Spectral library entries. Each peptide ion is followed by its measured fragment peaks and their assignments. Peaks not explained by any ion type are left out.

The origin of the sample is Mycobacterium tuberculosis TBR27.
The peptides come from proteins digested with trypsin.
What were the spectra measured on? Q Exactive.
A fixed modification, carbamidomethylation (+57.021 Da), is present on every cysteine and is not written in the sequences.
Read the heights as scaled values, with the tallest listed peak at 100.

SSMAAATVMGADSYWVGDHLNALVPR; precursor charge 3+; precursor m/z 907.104
136.076 5.4 [immonium Y]; 143.081 6.9 [internal-AA]; 159.092 7.3 [immonium W]; 175.119 13.0 [y1]
203.085 8.0 [internal-MA]; 255.145 7.9 [y2-NH3]; 272.107 7.4 [internal-SMA-H2O]; 272.171 72.5 [y2]
274.123 11.5 [internal-MAA]; 288.101 34.7 [b3-H2O]; 290.117 5.5 [internal-SMA]; 306.111 20.4 [b3]
359.137 13.5 [b4-H2O]; 371.240 28.3 [y3]; 375.132 12.8 [internal-MGAD]; 377.148 19.7 [b4]
430.175 22.3 [b5-H2O]; 448.184 17.4 [b5]; 484.323 13.7 [y4]; 501.211 12.1 [b6-H2O]
519.223 9.2 [b6]; 555.360 13.2 [y5]; 595.834 7.1 [y11^2]; 602.259 14.8 [b7-H2O]
669.404 27.6 [y6]; 688.875 12.4 [y12^2]; 701.328 14.1 [b8-H2O]; 782.489 19.0 [y7]
813.923 13.9 [y14^2]; 919.545 51.9 [y8]; 935.463 21.0 [y17^2]; 1000.985 27.7 [y18^2]
1034.574 11.1 [y9]; 1050.521 6.0 [y19^2]; 1051.025 10.5 [y19^2 13C]; 1091.595 100.0 [y10]
1101.048 6.5 [y20^2]; 1101.542 10.8 [y20^2 13C]; 1136.558 6.1 [y21^2]; 1190.662 50.5 [y11]
1376.746 38.3 [y12]; 1539.813 7.9 [y13]; 1626.832 7.0 [y14]; 1627.824 8.1 [y14 13C]
Estimated confidence: 0.99

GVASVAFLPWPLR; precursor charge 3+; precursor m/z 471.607
120.081 14.8 [immonium F]; 129.102 44.3 [a2]; 157.097 11.5 [b2]; 159.091 2.6 [immonium W]
171.112 2.4 [internal-VA]; 175.119 29.1 [y1]; 183.149 3.7 [internal-LP-CO]; 187.108 3.9 [internal-SV]
211.143 4.1 [internal-LP]; 228.134 2.8 [b3]; 240.134 6.1 [internal-VAS-H2O]; 256.144 16.2 [internal-PW-CO]
258.145 5.1 [internal-VAS]; 271.173 4.3 [y2-NH3]; 284.139 20.3 [internal-PW]; 297.156 4.6 [b4-H2O]
318.183 3.7 [internal-VAF]; 334.697 17.8 [y5^2]; 368.229 17.1 [y3-NH3]; 385.255 54.9 [y3]
396.223 3.8 [b5-H2O]; 467.266 5.1 [b6-H2O]; 571.333 19.5 [y4]; 668.387 100.0 [y5]
781.473 4.8 [y6]; 999.580 4.7 [y8]
Estimated confidence: 0.99

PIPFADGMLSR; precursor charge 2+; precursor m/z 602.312
120.081 8.3 [immonium F]; 158.092 2.4 [y1-NH3]; 175.119 9.3 [y1]; 183.149 100.0 [a2]
191.117 1.3 [internal-FA-CO]; 211.144 18.9 [b2]; 217.134 55.2 [internal-PF-CO]; 219.113 2.3 [internal-FA]
245.128 28.2 [internal-PF]; 262.152 3.3 [y2]; 316.166 8.3 [internal-PFA]; 358.209 2.2 [y3-NH3]
375.234 3.9 [y3]; 431.193 7.9 [internal-PFAD]; 497.245 33.1 [y9^2]; 506.275 2.5 [y4]
545.285 2.3 [y5-H2O]; 563.296 63.1 [y5]; 619.254 2.5 [internal-PFADGM]; 678.324 25.8 [y6]
731.357 2.3 [y7-H2O]; 732.334 2.4 [y7-NH3]; 749.360 80.3 [y7]; 896.429 48.7 [y8]
993.482 99.1 [y9]
Estimated confidence: 0.99

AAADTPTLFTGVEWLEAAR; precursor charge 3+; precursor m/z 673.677
120.081 46.4 [immonium F]; 129.102 14.2 [internal-GV-CO]; 143.081 37.6 [b2]; 157.097 3.9 [internal-GV]
158.092 11.0 [y1-NH3]; 159.091 62.2 [immonium W]; 171.112 6.2 [internal-TP-CO]; 175.119 48.2 [y1]
181.097 13.2 [internal-TP-H2O]; 187.071 4.1 [internal-AD]; 187.144 4.8 [internal-TL-CO]; 199.108 12.7 [internal-TP]
214.119 12.4 [b3]; 215.140 5.1 [internal-TL]; 217.082 11.5 [internal-DT]; 243.133 5.0 [internal-LE]
246.156 17.7 [y2]; 258.108 4.0 [internal-AAD]; 294.181 15.5 [internal-PTL-H2O]; 300.169 4.8 [y3-NH3]
312.191 4.4 [internal-PTL]; 317.193 53.3 [y3]; 329.142 9.6 [b4]; 359.155 4.1 [internal-AADT]
412.185 4.5 [b5-H2O]; 428.227 4.8 [y4-H2O]; 430.193 25.7 [b5]; 431.202 4.2 [b5 13C]
446.235 90.1 [y4]; 542.298 4.4 [y5-NH3]; 559.319 89.8 [y5]; 610.279 4.3 [b7-H2O]
723.364 12.9 [b8-H2O]; 741.375 14.6 [b8]; 745.399 100.0 [y6]; 856.435 11.1 [y7-H2O]
857.420 6.2 [y7-NH3]; 874.440 81.8 [y7]; 973.500 11.1 [y8]; 1030.527 45.6 [y9]
1131.585 29.7 [y10]; 1278.649 16.0 [y11]; 1279.634 6.6 [y11 13C]
Estimated confidence: 0.99